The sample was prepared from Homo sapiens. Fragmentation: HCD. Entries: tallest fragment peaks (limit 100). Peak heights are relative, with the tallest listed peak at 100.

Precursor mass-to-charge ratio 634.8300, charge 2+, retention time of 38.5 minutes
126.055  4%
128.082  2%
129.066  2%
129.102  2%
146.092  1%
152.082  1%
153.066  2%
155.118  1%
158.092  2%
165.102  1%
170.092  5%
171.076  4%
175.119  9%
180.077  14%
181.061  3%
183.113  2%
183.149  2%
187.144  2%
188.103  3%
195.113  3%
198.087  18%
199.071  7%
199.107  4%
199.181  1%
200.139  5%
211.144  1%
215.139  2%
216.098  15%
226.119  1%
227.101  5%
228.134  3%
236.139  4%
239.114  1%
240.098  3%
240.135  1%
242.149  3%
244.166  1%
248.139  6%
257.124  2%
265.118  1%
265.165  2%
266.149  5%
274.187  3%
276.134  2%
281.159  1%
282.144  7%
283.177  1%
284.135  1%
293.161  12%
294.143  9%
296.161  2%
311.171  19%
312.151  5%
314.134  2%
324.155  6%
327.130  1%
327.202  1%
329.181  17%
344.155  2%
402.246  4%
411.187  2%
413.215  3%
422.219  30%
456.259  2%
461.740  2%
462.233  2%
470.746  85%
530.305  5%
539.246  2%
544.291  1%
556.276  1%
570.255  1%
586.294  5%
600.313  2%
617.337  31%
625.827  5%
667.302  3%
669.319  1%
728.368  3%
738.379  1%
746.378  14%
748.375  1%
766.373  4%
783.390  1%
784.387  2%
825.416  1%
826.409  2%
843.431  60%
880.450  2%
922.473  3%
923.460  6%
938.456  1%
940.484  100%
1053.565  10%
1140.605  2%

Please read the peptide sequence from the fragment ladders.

The precursor has m/z 634.8300 and charge 2+, which gives a neutral mass of 1267.645 Da.

Stepping through the y ions from the C-terminus, beginning from water plus a proton (19.018):
y1 175.119: +156.101 = R
y2 274.187: +99.068 = V
y3 402.246: +128.059 = Q
y4 530.305: +128.059 = Q
y5 617.337: +87.032 = S
y6 746.378: +129.041 = E
y7 843.431: +97.053 = P
y8 940.484: +97.053 = P
y9 1053.565: +113.081 = L/I
y10 1140.605: +87.040 = S
The gap from the last y ion to the whole peptide (MH+) is 128.05, which corresponds to Q

b series, N-terminal end first, starting from the mass of a proton (1.007):
b2 216.098: +215.091 = possibly N + T, or Q + S
b3 329.181: +113.083 = L/I

The peptide comes out as QSLPPESQQVR, calculated mass 1267.652 Da. Telling L from I takes more than these masses.

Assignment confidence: 0.99
Explained peaks: 175.12: y1 | 274.19: y2 | 402.25: y3 | 530.31: y4 | 617.34: y5 | 746.38: y6 | 843.43: y7 | 422.22: y7²⁺ | 940.48: y8 | 470.75: y8²⁺ | 1053.57: y9 | 1140.61: y10 | 216.10: b2 | 329.18: b3 | 158.09: y1-NH3 | 600.31: y5-NH3 | 728.37: y6-H2O | 825.42: y7-H2O | 826.41: y7-NH3 | 413.22: y7-H2O²⁺ | 922.47: y8-H2O | 923.46: y8-NH3 | 461.74: y8-H2O²⁺ | 462.23: y8-NH3²⁺ | 198.09: b2-H2O | 199.07: b2-NH3 | 311.17: b3-H2O | 188.10: a2 | 625.83: prec-H2O²⁺ | 183.15: LP-CO internal | 195.11: PP internal | 199.11: PE-CO internal | 200.14: QV-CO internal | 211.14: LP internal | 227.10: PE internal | 228.13: QV internal | 257.12: QQ internal | 314.13: PES internal | 324.16: PPE internal | 344.16: SQQ internal | 411.19: PPES internal | 539.25: PPESQ internal | 570.26: PESQQ internal | 667.30: PPESQQ internal | 669.32: PESQQV internal